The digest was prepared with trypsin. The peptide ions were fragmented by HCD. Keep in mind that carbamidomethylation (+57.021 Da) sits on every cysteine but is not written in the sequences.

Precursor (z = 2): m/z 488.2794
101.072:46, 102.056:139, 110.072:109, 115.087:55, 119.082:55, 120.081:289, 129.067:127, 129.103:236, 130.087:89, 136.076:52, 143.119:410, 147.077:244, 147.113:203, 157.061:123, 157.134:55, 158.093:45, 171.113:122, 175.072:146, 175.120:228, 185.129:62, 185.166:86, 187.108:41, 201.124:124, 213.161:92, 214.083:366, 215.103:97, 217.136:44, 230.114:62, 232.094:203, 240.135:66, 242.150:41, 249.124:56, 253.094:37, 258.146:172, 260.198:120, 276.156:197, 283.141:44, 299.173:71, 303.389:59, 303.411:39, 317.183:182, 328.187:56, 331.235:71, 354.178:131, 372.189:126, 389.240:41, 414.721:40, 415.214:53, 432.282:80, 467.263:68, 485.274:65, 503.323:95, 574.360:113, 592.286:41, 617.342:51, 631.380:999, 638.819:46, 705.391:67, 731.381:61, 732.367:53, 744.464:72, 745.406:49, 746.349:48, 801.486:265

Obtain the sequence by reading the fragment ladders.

Taking the precursor at m/z 488.2794 with its charge of 2+, we get a neutral mass of 974.544 Da.

y ladder (C-terminus first), start = water + proton (19.018):
y1 147.113: +128.095 = K
y2 260.198: +113.085 = L/I
y3 331.235: +71.037 = A
y4 432.282: +101.047 = T
y5 503.323: +71.041 = A
y6 574.360: +71.037 = A
y7 631.380: +57.020 = G
y8 744.464: +113.084 = L/I
y9 801.486: +57.022 = G
Gap between the last y ion and the whole peptide (MH+): 174.07 = possibly S + S

b ladder from the N-terminus, baseline proton = 1.007:
b2 175.072: +174.065 = possibly S + S
b3 232.094: +57.022 = G

Sequence with mass gaps: <174.065>GLGAATALK. L is written for L/I.

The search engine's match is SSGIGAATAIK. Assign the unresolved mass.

The gap of 174.065 is SS, calculated 174.064.
Its calculated mass is 974.540 Da, and the precursor gives 974.544.

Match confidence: confident
Annotation:
  101.072 int. GA-CO
  129.067 int. GA
  129.103 y1-H2O
  130.087 y1-NH3
  143.119 int. GI-CO
  147.077 a2
  147.113 y1
  157.061 b2-H2O
  157.134 int. AI-CO
  171.113 int. GI
  175.072 b2
  185.129 int. AI
  214.083 b3-H2O
  232.094 b3
  240.135 int. SGI-H2O
  242.150 int. IGA
  258.146 int. SGI
  260.198 y2
  299.173 int. GIGA
  331.235 y3
  432.282 y4
  503.323 y5
  574.360 y6
  631.380 y7
  744.464 y8
  801.486 y9